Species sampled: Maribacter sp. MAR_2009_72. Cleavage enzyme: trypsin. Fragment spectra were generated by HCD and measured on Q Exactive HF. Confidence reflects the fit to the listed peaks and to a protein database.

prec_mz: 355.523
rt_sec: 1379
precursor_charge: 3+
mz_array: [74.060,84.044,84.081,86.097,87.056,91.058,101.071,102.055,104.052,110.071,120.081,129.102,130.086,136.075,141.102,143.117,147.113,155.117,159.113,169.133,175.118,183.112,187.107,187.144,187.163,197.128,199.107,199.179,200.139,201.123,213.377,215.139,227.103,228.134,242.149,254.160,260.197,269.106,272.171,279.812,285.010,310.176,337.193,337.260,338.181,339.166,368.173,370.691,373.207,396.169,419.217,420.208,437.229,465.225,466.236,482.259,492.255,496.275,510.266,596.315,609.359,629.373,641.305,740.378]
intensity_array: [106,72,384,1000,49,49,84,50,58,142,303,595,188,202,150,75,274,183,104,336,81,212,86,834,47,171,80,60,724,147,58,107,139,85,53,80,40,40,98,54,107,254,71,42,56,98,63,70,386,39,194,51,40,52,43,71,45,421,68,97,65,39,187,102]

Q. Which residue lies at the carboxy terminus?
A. K (lysine).

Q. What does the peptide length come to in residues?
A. The peptide has 9 residues.

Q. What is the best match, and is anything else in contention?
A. {"NIPVMHPEK": "99%"}

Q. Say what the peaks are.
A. 147.113 [y1], 74.060 [y1^2], 373.207 [y3], 187.107 [y3^2], 510.266 [y4], 641.305 [y5], 740.378 [y6], 370.691 [y6^2], 419.217 [y7^2], 279.812 [y7^3], 228.134 [b2], 129.102 [y1-H2O], 130.086 [y1-NH3], 492.255 [y4-H2O], 87.056 [a1], 200.139 [a2], 368.173 [int VMH], 465.225 [int PVMH], 84.044 [Imm-E-H2O], 84.081 [Imm-K-NH3], 86.097 [Imm-L/I], 102.055 [Imm-E], 104.052 [Imm-M], 110.071 [Imm-H]